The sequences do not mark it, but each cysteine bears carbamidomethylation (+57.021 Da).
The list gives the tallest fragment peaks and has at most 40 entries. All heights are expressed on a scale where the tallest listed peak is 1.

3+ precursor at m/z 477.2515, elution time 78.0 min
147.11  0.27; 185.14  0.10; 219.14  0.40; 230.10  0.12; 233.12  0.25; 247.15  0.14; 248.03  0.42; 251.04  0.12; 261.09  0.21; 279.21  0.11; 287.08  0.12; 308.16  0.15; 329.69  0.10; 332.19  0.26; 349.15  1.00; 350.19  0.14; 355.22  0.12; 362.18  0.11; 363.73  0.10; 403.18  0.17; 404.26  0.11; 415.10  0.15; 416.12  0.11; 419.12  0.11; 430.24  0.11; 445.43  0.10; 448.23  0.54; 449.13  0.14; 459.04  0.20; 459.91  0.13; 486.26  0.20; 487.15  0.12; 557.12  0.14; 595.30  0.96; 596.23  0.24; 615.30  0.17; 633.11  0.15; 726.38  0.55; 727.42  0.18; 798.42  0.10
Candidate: LFAAETAMFVTTK
Assignment confidence: very strong
Molecular formula: C66H104N14O19S | Error: +0.3 ppm | Bond coverage: 9 of 12 | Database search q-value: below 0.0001 | Taxon: Filifactor alocis | Order taken from the database: L1-F2, E5-A7
Interpreted peaks:
  349.15 y3
  595.30 y5
  726.38 y6
  448.23 y4
  248.03 y2
  147.11 y1
  332.19 b3
  233.12 a2
  596.23 y5 M+1
  261.09 b2
  727.42 y6 M+1
  615.30 b6-H2O
  403.18 b4
  308.16 b6-H2O++
  350.19 y3 M+1
  449.13 y4 M+1
  230.10 y2-H2O
  430.24 y4-H2O
  363.73 y6++

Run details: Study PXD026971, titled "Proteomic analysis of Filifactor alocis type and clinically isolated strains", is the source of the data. In terms of species, the sample is from Filifactor alocis. Recorded for this sample: material: cells; medium: fastidious anaerobe agar; time: 3 days; extract: tryptic digest (PreOmics iST). Cleavage enzyme: trypsin. Run on Orbitrap Fusion, fragmented with HCD. Fragment m/z values are accurate only to about 0.5.